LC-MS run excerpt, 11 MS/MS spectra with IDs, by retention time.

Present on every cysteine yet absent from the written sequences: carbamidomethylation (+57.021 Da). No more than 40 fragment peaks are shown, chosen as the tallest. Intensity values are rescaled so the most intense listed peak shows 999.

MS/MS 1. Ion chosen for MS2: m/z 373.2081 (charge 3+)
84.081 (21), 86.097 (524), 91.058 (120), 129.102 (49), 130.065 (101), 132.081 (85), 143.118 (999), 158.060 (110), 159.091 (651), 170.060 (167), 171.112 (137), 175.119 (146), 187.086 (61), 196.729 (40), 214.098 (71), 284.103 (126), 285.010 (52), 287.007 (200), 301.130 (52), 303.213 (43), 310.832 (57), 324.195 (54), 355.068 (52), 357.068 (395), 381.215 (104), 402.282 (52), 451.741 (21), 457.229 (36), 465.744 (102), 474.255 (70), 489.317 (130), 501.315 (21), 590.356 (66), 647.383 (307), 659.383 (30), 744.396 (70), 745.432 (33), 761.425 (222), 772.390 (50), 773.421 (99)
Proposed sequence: GLWNGTSVKR, 99%
Theoretical neutral mass: 1116.6040 Da
Precursor mass error: -1.4 ppm
From protein: Protein kinase domain-containing protein (SMACR_08748, A0A8S9A1P5)
Annotation:
m/z 84.08: immonium K-17
m/z 86.10: immonium L/I
m/z 143.12: a2
m/z 159.09: immonium W
m/z 171.11: b2
m/z 175.12: y1
m/z 301.13: internal WN
m/z 303.21: y2
m/z 324.20: y6^2+
m/z 381.22: y7^2+
m/z 402.28: y3
m/z 465.74: y8-17^2+
m/z 474.26: y8^2+
m/z 489.32: y4
m/z 590.36: y5
m/z 647.38: y6
m/z 744.40: y7-17
m/z 761.43: y7

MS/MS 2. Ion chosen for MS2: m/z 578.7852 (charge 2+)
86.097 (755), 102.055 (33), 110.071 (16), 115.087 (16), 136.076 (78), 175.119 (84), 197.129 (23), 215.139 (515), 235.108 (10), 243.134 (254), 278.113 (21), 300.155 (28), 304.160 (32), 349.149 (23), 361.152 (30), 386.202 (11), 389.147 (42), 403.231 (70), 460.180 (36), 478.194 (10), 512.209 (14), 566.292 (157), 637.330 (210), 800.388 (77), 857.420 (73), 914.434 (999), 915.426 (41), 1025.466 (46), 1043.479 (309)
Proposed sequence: IEGGYAYVER, 99%
Theoretical neutral mass: 1155.5560 Da
Precursor mass error: -0.2 ppm
From protein: LYC1 C-terminal domain-containing protein (SMACR_03064, A0A8S8ZV68)
Annotation:
m/z 86.10: immonium L/I
m/z 102.06: immonium E
m/z 136.08: immonium Y
m/z 175.12: y1
m/z 215.14: a2
m/z 235.11: internal YA
m/z 243.13: b2
m/z 278.11: internal GGY
m/z 300.16: b3
m/z 304.16: y2
m/z 349.15: internal GGYA
m/z 386.20: y3-17
m/z 403.23: y3
m/z 566.29: y4
m/z 637.33: y5
m/z 800.39: y6
m/z 857.42: y7
m/z 914.43: y8
m/z 1025.47: y9-18
m/z 1043.48: y9

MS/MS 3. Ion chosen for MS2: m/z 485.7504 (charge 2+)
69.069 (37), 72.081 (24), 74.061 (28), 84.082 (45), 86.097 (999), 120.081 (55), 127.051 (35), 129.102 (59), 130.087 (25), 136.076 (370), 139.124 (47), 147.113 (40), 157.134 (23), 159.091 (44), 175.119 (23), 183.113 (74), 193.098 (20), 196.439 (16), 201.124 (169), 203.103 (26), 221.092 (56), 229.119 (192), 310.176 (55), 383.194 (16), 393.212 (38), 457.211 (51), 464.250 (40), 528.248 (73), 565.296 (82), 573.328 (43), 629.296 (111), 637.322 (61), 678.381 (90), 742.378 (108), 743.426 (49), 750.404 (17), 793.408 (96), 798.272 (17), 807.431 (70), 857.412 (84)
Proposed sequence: IDLTAM(+15.99)YK, 99%
Theoretical neutral mass: 969.4841 Da
Precursor mass error: +2.2 ppm
From protein: CRAL-TRIO domain-containing protein (SMACR_03703, A0A8S9A4I2)
Annotation:
m/z 74.06: immonium T
m/z 84.08: immonium K-17
m/z 86.10: immonium L/I
m/z 129.10: y1-18
m/z 130.09: y1-17
m/z 136.08: immonium Y
m/z 147.11: y1
m/z 201.12: a2
m/z 229.12: b2
m/z 310.18: y2
m/z 393.21: y3-64
m/z 457.21: y3
m/z 464.25: y4-64
m/z 528.25: y4
m/z 565.30: y5-64
m/z 629.30: y5
m/z 678.38: y6-64
m/z 742.38: y6
m/z 793.41: y7-64
m/z 857.41: y7

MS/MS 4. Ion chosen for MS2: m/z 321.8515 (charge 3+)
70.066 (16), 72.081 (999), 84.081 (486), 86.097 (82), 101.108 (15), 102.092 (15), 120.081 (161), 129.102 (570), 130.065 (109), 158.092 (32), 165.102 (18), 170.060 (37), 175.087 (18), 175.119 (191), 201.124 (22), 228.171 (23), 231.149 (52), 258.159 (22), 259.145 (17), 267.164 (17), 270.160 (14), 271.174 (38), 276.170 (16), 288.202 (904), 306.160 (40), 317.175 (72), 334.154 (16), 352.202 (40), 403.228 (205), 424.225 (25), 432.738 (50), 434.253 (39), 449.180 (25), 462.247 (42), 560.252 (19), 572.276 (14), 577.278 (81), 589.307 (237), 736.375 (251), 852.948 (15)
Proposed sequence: VKFWDIR, 99%
Theoretical neutral mass: 962.5338 Da
Precursor mass error: -1.2 ppm
From protein: EDC4-like protein pdc1 beta-propeller domain-containing protein (SMACR_04128, A0A8S8ZG54)
Annotation:
m/z 72.08: immonium V
m/z 84.08: immonium K-17
m/z 86.10: immonium L/I
m/z 101.11: immonium K
m/z 120.08: immonium F
m/z 158.09: y1-17
m/z 175.12: y1
m/z 228.17: b2
m/z 271.17: y2-17
m/z 276.17: internal KF
m/z 288.20: y2
m/z 306.16: internal FW-28
m/z 334.15: internal FW
m/z 403.23: y3
m/z 424.23: y6-17^2+
m/z 432.74: y6^2+
m/z 449.18: internal FWD
m/z 462.25: internal KFW
m/z 572.28: y4-17
m/z 577.28: internal KFWD
m/z 589.31: y4
m/z 736.38: y5

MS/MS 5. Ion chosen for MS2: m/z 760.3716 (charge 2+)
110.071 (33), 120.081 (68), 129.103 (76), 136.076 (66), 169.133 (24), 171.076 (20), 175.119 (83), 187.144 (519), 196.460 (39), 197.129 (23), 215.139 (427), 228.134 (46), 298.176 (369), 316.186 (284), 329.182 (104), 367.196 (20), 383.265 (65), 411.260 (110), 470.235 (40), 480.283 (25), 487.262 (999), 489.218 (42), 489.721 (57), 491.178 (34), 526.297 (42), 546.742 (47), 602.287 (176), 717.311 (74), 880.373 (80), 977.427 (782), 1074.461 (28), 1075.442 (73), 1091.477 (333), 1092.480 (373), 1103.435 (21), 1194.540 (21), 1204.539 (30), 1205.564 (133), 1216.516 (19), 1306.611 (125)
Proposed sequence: TLTINPYDDPSQR, 99%
Theoretical neutral mass: 1518.7314 Da
Precursor mass error: -1.8 ppm
From protein: Prenylcysteine lyase domain-containing protein (SMACR_06050, A0A8S8ZK22)
Annotation:
m/z 136.08: immonium Y
m/z 175.12: y1
m/z 187.14: a2
m/z 197.13: b2-18
m/z 215.14: b2
m/z 228.13: internal IN
m/z 298.18: b3-18
m/z 316.19: b3
m/z 329.18: internal TIN
m/z 411.26: b4-18
m/z 470.24: y4-17
m/z 487.26: y4
m/z 489.22: y8^2+
m/z 491.18: internal PYDD
m/z 602.29: y5
m/z 717.31: y6
m/z 880.37: y7
m/z 977.43: y8
m/z 1074.46: y9-17
m/z 1091.48: y9
m/z 1092.48: y9 isotope
m/z 1204.54: y10

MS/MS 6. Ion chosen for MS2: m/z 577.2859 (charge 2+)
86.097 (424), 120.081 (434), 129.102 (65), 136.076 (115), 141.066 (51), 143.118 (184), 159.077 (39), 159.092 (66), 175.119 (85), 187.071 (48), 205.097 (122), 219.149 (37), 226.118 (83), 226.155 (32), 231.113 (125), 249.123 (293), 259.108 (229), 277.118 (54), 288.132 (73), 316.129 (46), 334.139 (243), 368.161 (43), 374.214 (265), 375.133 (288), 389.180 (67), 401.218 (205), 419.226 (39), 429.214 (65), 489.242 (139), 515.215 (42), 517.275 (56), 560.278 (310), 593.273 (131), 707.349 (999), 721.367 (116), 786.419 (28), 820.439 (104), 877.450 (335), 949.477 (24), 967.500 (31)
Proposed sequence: EFGIFADAQR, 99%
Theoretical neutral mass: 1152.5564 Da
Precursor mass error: +0.8 ppm
From protein: tRNA-dihydrouridine(47) synthase [NAD(P)(+)] (SMACR_05742, A0A8S8ZJN4)
Annotation:
m/z 86.10: immonium L/I
m/z 120.08: immonium F
m/z 159.08: internal AD-28
m/z 175.12: y1
m/z 187.07: internal AD
m/z 205.10: internal FG
m/z 249.12: a2
m/z 259.11: b2-18
m/z 277.12: b2
m/z 316.13: b3-18
m/z 334.14: b3
m/z 374.21: y3
m/z 429.21: b4-18
m/z 489.24: y4
m/z 560.28: y5
m/z 707.35: y6
m/z 820.44: y7
m/z 877.45: y8

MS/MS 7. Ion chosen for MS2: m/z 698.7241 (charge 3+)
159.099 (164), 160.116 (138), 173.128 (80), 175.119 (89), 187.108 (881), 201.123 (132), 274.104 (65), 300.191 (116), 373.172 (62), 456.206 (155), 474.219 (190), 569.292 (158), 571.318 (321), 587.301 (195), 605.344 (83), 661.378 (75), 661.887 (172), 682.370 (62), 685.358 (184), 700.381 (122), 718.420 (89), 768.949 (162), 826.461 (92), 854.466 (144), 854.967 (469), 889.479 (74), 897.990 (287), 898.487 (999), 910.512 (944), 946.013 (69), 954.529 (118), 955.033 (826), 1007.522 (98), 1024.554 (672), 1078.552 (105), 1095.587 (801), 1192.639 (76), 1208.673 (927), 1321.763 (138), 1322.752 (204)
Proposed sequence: SVLSGDTLILANPKNPAVER, 99%
Theoretical neutral mass: 2093.1481 Da
Precursor mass error: +1.1 ppm
From protein: Probable endonuclease LCL3 (SMACR_05033, A0A8S9A2R0)
Annotation:
m/z 173.13: internal LS-28
m/z 175.12: y1
m/z 187.11: b2
m/z 201.12: internal LS
m/z 274.10: internal GDT
m/z 300.19: b3
m/z 373.17: internal LSGD
m/z 571.32: y5
m/z 661.38: y12^2+
m/z 685.36: y6
m/z 854.47: y16^2+
m/z 889.48: y17-17^2+
m/z 897.99: y17^2+
m/z 910.51: y8
m/z 946.01: y18-17^2+
m/z 954.53: y18^2+
m/z 1007.52: y9-17
m/z 1024.55: y9
m/z 1078.55: y10-17
m/z 1095.59: y10
m/z 1208.67: y11
m/z 1321.76: y12

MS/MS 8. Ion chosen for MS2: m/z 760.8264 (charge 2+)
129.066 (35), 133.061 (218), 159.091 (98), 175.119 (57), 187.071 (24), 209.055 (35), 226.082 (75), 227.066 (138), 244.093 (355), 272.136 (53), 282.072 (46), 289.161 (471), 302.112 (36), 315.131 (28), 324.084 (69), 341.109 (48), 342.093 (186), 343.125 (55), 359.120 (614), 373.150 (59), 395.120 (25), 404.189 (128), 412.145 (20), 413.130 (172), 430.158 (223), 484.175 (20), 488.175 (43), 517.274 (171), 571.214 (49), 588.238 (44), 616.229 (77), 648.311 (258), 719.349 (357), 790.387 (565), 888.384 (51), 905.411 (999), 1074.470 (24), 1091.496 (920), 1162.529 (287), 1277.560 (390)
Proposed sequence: DQDAWDAAMLDNR, 99%
Theoretical neutral mass: 1519.6362 Da
Precursor mass error: +1.4 ppm
From protein: asparagine--tRNA ligase (SMACR_02218, A0A8S8ZUV0)
Annotation:
m/z 159.09: immonium W
m/z 175.12: y1
m/z 187.07: internal DA
m/z 226.08: b2-18
m/z 227.07: b2-17
m/z 244.09: b2
m/z 272.14: y2-17
m/z 289.16: y2
m/z 302.11: internal WD
m/z 315.13: internal QDA
m/z 341.11: b3-18
m/z 342.09: b3-17
m/z 359.12: b3
m/z 373.15: internal DAW
m/z 404.19: y3
m/z 412.15: b4-18
m/z 413.13: b4-17
m/z 430.16: b4
m/z 488.18: internal DAWD
m/z 517.27: y4
m/z 588.24: a5
m/z 616.23: b5
m/z 648.31: y5
m/z 719.35: y6
m/z 790.39: y7
m/z 888.38: y8-17
m/z 905.41: y8
m/z 1074.47: y9-17
m/z 1091.50: y9
m/z 1162.53: y10
m/z 1277.56: y11

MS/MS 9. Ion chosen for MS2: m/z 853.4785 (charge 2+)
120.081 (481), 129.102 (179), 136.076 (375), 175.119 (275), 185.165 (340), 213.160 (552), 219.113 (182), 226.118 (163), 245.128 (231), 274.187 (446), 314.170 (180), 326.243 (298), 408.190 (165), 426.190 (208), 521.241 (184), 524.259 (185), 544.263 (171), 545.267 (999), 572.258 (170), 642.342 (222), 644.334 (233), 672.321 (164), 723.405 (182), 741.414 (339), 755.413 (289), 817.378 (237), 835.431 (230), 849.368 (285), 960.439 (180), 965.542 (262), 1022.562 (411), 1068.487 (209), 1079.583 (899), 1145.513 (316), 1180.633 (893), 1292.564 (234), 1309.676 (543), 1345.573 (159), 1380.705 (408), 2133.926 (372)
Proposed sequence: LVLAETGGLPPLPSGER, 99%
Theoretical neutral mass: 1704.9410 Da
Precursor mass error: +0.8 ppm
From protein: NADH-ubiquinone oxidoreductase 21.3 kDa subunit (SMACR_05547, A0A8S8ZTQ0)
Annotation:
m/z 175.12: y1
m/z 185.17: a2
m/z 213.16: b2
m/z 314.17: internal LAE
m/z 326.24: b3
m/z 545.27: y5
m/z 723.41: b8-18
m/z 741.41: b8
m/z 835.43: y8-17
m/z 965.54: y9
m/z 1022.56: y10
m/z 1079.58: y11
m/z 1180.63: y12
m/z 1309.68: y13
m/z 1380.71: y14

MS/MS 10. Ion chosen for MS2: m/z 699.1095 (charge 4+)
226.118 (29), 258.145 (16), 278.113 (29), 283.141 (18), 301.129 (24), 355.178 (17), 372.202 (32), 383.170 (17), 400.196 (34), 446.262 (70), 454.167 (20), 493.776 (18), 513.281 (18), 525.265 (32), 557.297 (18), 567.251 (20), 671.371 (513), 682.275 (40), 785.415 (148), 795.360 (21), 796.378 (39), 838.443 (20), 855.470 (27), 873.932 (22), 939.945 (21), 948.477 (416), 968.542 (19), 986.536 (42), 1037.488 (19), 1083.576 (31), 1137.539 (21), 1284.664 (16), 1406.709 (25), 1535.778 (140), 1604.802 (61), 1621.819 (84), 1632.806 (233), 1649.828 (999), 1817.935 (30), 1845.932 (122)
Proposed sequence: WGGVIKDVIDISHDNPVYNPQGLEK, 99%
Theoretical neutral mass: 2792.4133 Da
Precursor mass error: -1.6 ppm
From protein: Tyrosine specific protein phosphatases domain-containing protein (SMACR_01950, A0A8S8ZKK4)
Annotation:
m/z 226.12: internal PQ
m/z 258.15: y2-18
m/z 278.11: internal YN
m/z 283.14: internal PQG
m/z 301.13: b3
m/z 372.20: a4
m/z 400.20: b4
m/z 446.26: y4
m/z 454.17: internal SHDN
m/z 513.28: b5
m/z 525.27: internal PQGLE
m/z 557.30: y5-17
m/z 671.37: y6
m/z 785.42: y7
m/z 838.44: b8-17
m/z 855.47: b8
m/z 873.93: b16^2+
m/z 948.48: y8
m/z 968.54: b9
m/z 1083.58: b10
m/z 1535.78: b14
m/z 1621.82: a15
m/z 1632.81: b15-17
m/z 1649.83: b15
m/z 1845.93: b17

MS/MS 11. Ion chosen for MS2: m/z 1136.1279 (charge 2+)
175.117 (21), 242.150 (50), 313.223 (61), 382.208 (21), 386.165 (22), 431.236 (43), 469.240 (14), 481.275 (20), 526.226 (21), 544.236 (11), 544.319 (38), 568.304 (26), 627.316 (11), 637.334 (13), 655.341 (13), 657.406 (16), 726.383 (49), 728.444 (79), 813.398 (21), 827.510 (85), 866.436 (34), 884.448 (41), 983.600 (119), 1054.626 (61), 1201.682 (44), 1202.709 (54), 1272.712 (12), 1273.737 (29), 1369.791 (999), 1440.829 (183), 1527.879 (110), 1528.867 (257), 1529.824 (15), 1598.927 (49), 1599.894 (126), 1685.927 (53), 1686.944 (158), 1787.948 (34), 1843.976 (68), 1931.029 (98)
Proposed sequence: LAGVSGTSASAPAFAGVVALLNAAR, 99%
Theoretical neutral mass: 2270.2383 Da
Precursor mass error: +1.3 ppm
From protein: tripeptidyl-peptidase II (SMACR_08129, A0A8S8ZGP7)
Annotation:
m/z 175.12: y1
m/z 242.15: b3
m/z 431.24: y4
m/z 544.32: y5
m/z 568.30: b7-18
m/z 655.34: b8-18
m/z 657.41: y6
m/z 726.38: b9-18
m/z 728.44: y7
m/z 813.40: b10-18
m/z 827.51: y8
m/z 884.45: b11-18
m/z 983.60: y10
m/z 1054.63: y11
m/z 1369.79: y14
m/z 1440.83: y15
m/z 1527.88: y16
m/z 1685.93: y18
m/z 1843.98: y20
m/z 1931.03: y21

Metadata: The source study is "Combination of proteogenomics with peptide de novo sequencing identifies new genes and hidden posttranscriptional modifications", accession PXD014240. Sampled organism(s): Sordaria macrospora. Conditions of this sample: strain: R19027 (wild type); genotype: wild type; genome: PRJNA391581; material: mycelium; time: 7 days; medium: BMM liquid medium; method: trypsin digestion, pH 8. Proteins were cut into peptides with trypsin.